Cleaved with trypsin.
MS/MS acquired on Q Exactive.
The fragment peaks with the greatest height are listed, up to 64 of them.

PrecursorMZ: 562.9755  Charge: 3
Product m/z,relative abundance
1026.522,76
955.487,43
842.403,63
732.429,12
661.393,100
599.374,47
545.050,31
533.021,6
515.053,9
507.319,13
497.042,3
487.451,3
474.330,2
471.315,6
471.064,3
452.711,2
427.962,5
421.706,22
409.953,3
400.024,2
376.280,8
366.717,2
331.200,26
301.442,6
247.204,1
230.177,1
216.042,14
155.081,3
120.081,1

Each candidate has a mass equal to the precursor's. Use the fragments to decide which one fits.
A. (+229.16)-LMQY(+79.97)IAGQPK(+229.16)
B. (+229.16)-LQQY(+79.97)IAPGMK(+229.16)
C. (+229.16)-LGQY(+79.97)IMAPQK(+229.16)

Final answer: B, (+229.16)-LQQY(+79.97)IAPGMK(+229.16). Count of matched b and y ions: 1 for A, 11 for B and 1 for C.

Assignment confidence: very high
Interpreted peaks: 155.081 (int PG) | 216.042 (imm. Y(ph)) | 331.200 (y4^2) | 366.717 (y5^2) | 376.280 (y1) | 471.315 (b2) | 507.319 (y2) | 599.374 (b3) | 661.393 (y4) | 732.429 (y5) | 842.403 (b4) | 955.487 (b5) | 1026.522 (b6)